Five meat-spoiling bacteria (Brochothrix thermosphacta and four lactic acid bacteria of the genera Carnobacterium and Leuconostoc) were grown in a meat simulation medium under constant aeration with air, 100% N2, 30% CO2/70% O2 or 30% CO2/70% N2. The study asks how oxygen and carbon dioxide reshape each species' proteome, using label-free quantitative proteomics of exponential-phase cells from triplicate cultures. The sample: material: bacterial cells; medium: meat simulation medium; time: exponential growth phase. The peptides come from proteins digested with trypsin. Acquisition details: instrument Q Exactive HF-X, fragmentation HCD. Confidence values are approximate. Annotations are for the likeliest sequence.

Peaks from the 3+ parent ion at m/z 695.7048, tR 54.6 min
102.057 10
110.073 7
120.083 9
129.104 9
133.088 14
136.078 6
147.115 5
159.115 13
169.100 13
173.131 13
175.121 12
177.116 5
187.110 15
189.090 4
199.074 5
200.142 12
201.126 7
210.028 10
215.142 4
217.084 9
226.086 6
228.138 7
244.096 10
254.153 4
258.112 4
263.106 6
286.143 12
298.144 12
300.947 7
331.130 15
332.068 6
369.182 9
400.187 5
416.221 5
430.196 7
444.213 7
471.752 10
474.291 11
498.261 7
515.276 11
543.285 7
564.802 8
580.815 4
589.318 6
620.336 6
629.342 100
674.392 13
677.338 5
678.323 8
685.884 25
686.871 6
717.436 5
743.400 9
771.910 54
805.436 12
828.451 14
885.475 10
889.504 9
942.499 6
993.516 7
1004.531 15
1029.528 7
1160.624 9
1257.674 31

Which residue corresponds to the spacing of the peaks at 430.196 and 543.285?
Subtraction gives 113.089, which matches the residue mass of leucine or isoleucine (L/I) (113.084).

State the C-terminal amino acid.
Arginine, written R.

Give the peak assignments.
175.121 [y1+] | 474.291 [y3+] | 589.318 [y4+] | 889.504 [y7+] | 1004.531 [y8+] | 1160.624 [y10+] | 580.815 [y10++] | 1257.674 [y11+] | 629.342 [y11++] | 685.884 [y12++] | 743.400 [y13++] | 771.910 [y14++] | 828.451 [y15++] | 885.475 [y16++] | 993.516 [y18++] | 187.110 [b2+] | 430.196 [b4+] | 543.285 [b5+] | 620.336 [y11-H2O++] | 169.100 [b2-H2O+] | 298.144 [b3-H2O+] | 159.115 [a2+] | 189.090 [internal SE-CO] | 199.074 [internal SE-H2O] | 200.142 [internal AK] | 217.084 [internal SE] | 226.086 [internal EN-H2O] | 228.138 [internal NL] | 244.096 [internal EN] | 254.153 [internal PGV] | 286.143 [internal LGD] | 331.130 [internal SEN] | 369.182 [internal PGVD] | 400.187 [internal NLGD] | 416.221 [internal DTAK] | 444.213 [internal SENL] | 102.057 [immonium E]

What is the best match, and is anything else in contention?
VSENLGDLPGVDTAKDWIR
Assignment confidence: 99%
Also possible: nothing close

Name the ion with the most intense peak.
The signal at m/z 629.342 is annotated y11++: the last 11 residues (PGVDTAKDWIR), charge 2+.

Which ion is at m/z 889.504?
m/z 889.504: y7+, the last 7 residues (TAKDWIR), charge 1+.